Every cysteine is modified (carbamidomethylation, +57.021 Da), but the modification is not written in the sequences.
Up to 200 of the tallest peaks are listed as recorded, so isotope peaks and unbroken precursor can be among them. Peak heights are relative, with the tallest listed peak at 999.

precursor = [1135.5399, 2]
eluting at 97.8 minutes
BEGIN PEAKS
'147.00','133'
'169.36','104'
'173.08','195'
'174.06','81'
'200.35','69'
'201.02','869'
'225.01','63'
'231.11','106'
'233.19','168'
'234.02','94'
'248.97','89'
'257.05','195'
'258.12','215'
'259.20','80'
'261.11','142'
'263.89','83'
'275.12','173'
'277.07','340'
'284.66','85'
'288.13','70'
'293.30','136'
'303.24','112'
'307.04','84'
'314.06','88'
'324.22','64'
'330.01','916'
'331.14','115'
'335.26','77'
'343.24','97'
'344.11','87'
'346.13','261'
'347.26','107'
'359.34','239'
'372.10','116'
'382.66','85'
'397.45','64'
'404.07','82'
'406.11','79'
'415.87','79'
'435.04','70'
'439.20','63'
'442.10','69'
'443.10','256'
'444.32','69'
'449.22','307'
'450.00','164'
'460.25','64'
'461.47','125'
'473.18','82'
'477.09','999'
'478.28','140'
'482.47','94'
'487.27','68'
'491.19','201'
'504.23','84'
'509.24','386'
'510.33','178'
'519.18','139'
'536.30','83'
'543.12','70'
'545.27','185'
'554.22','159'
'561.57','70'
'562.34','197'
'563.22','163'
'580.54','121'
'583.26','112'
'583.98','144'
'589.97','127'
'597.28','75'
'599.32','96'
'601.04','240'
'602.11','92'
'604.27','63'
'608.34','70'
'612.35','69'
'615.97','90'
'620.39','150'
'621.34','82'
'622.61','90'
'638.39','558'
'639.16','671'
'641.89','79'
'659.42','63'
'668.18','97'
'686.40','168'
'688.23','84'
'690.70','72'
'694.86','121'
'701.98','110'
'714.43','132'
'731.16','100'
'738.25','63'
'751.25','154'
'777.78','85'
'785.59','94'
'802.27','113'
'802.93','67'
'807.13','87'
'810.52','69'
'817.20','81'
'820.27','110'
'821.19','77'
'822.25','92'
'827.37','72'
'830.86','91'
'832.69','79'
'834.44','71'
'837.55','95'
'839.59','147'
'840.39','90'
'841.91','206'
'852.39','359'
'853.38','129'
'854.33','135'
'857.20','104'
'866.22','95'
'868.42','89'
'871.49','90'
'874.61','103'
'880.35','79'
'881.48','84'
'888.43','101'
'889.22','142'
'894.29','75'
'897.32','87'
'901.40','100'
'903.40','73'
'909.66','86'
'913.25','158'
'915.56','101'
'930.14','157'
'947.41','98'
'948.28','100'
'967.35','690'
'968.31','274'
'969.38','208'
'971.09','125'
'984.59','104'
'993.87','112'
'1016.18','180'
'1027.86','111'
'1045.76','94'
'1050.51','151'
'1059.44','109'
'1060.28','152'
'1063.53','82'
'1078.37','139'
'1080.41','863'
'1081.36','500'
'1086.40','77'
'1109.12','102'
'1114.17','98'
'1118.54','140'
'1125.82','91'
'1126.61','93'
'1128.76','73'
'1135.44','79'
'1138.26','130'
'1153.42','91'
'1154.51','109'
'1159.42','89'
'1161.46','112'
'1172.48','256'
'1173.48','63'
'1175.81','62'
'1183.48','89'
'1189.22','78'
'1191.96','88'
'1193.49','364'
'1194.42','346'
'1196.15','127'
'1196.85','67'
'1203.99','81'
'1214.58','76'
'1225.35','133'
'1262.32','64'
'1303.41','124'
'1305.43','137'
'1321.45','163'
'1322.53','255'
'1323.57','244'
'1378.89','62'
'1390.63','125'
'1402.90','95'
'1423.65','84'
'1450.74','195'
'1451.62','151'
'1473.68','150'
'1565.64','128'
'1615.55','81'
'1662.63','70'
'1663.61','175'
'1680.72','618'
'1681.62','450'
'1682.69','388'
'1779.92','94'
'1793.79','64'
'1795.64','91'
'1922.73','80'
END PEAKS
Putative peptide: AEEFIN[+0.9840]DQEILDTIEYAQK
Match confidence: 95%
Competing matches: -
Molecular formula: C100H152N22O38
Monoisotopic mass: 2269.0638 Da
Protein: Iron-only hydrogenase maturation rSAM protein HydG (hydG, D6GSQ0)
Residues: 11-29
Measured neutral mass: 2269.065 Da
Order not fixed by the main ion series: A1-E2
Ion assignments: 147.00 is y1+; 275.12 is y2+; 346.13 is y3+; 509.24 is y4+; 638.39 is y5+; 751.25 is y6+; 852.39 is y7+; 967.35 is y8+; 1080.41 is y9+; 1193.49 is y10+; 597.28 is y10++; 1322.53 is y11+; 1450.74 is y12+; 1565.64 is y13+; 1680.72 is y14+; 1793.79 is y15+; 897.32 is y15++; 971.09 is y16++; 201.02 is b2+; 330.01 is b3+; 477.09 is b4+; 820.27 is b7+; 948.28 is b8+; 257.05 is y2-H2O+; 491.19 is y4-H2O+; 834.44 is y7-H2O+; 1662.63 is y14-H2O+; 688.23 is b6-NH3+; 802.27 is b7-H2O+; 1060.28 is b9-NH3+; 1172.48 is b10-H2O+; 173.08 is a2+; 1126.61 is precursor-H2O++; 478.28 is b4+ isotope; 510.33 is y4+ isotope; 853.38 is y7+ isotope; 968.31 is y8+ isotope; 1081.36 is y9+ isotope; 1194.42 is y10+ isotope; 1323.57 is y11+ isotope; 1451.62 is y12+ isotope; 1681.62 is y14+ isotope

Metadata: Material from Filifactor alocis was analysed. Recorded for this sample: material: cells; medium: fastidious anaerobe agar; time: 3 days; extract: tryptic digest (PreOmics iST). Proteins were cut into peptides with trypsin. Recorded with HCD fragmentation (instrument: Orbitrap Fusion). Fragment masses are of low resolution, good to about 0.5 m/z.